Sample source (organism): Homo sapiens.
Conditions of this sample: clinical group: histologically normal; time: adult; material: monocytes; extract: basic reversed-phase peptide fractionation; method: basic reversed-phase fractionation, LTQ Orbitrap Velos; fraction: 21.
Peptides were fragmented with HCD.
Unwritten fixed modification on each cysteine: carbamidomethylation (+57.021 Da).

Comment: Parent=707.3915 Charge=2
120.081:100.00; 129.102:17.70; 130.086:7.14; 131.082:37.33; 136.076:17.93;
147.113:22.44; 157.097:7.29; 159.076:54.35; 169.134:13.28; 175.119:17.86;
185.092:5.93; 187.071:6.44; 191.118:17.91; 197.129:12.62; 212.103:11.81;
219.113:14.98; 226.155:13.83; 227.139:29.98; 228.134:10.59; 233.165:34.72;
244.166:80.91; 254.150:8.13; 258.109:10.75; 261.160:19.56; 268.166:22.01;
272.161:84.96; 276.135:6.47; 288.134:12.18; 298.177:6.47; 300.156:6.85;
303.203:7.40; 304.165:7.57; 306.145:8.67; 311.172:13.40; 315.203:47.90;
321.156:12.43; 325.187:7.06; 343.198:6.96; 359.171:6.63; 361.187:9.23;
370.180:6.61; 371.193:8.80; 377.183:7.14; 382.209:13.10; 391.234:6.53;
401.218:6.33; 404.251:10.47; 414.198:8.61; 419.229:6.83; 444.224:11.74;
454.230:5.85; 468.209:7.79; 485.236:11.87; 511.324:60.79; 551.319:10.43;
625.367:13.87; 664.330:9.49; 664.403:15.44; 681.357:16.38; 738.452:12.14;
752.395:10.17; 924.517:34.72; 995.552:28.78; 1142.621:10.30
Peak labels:
y_1+ +K	147.113
y_2+ +P	244.166
y_3+ +A	315.203
y_5+ +PV	511.324
y_6+ +N	625.367
y_7+ +L	738.452
y_9+ +GE	924.517
y_10+ +A	995.552
y_11+ +F	1142.621
b_2+ +SA	159.076
b_3+ +L	272.161
b_4+ +F	419.229
y_1-H2O+	129.102
y_1-NH3+	130.086
y_2-H2O+	226.155
y_2-NH3+	227.139
y_3-NH3+	298.177
b_3-H2O+	254.150
b_4-H2O+	401.218
a_2+	131.082
a_4+	391.234
internal-PV-CO	169.134
internal-GE	187.071
internal-FA-CO	191.118
internal-PV	197.129
internal-NP	212.103
internal-FA	219.113
internal-LN	228.134
internal-LF-CO	233.165
internal-AGE	258.109
internal-LF	261.160
internal-PVA	268.166
internal-FAG	276.135
internal-GEL	300.156
internal-NPV	311.172
internal-LNP	325.187
internal-AGEL	371.193
internal-NPVA	382.209
internal-GELN	414.198
internal-ELNP	454.230
Imm-F	120.081
Interpretation: SALFAGELNPVAPK
Estimated confidence: very high, 99%
Calculated monoisotopic mass: 1412.7664 Da | Share of listed intensity explained: 80% | Backbone bonds with an ion: 10 of 13 | Protein: AP-3 complex subunit delta-1 (AP3D1, O14617) | Residues: 597-610 | Stretches of unproven order: S1-A2, G6-E7, P10-V11